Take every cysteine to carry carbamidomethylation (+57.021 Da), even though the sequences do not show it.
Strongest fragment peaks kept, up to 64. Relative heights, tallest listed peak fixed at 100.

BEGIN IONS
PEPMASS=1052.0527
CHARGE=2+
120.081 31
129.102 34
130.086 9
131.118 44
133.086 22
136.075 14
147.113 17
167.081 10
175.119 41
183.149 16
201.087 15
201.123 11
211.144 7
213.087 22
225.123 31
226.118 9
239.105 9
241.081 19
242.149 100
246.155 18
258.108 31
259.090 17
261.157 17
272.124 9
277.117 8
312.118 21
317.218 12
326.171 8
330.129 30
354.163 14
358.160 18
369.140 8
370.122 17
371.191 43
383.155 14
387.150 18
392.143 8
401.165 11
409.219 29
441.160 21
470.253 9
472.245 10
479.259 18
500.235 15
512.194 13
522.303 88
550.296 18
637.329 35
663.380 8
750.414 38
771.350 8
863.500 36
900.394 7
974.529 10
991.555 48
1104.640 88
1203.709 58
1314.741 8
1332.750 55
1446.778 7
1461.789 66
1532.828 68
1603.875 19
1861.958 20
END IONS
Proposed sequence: LQEEAAEEVLQILDLYAR (confident)
Formula: C93H151N23O32
Theoretical neutral mass: 2102.0895 Da
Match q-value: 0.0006
Residues whose order the peaks leave open: L1-Q2
Assigned peaks:
242.149 b2
522.303 y4
1104.640 y9
1532.828 y13
1461.789 y12
1203.709 y10
1332.750 y11
991.555 y8
371.191 b3
175.119 y1
750.414 y6
863.500 y7
637.329 y5
258.108 internal QE
225.123 b2-NH3
330.129 internal EEA
409.219 y3
312.118 internal EEA-H2O
1861.958 y16
241.081 internal EE-H2O
1603.875 y14
358.160 internal EEV
387.150 internal QEE
246.155 y2
259.090 internal EE
500.235 b4
201.087 internal EA
354.163 b3-NH3
136.075 imm Y
401.165 internal EEAA
472.245 a4
974.529 y8-NH3
470.253 internal EVLQ
272.124 internal EAA
369.140 internal QEE-H2O
771.350 b7
1314.741 y11-H2O
900.394 b8

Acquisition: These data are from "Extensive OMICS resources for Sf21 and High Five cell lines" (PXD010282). Species in the dataset: Spodoptera frugiperda and Trichoplusia ni. Experimental condition: strain: Sf21; material: cells; extract: tryptic peptides, high pH reversed-phase prefractionated; method: MaxQuant Andromeda peak list, HCD FTMS. Digestion protease: trypsin. Fragment peaks have been charge-reduced to 1+ wherever their charge could be determined.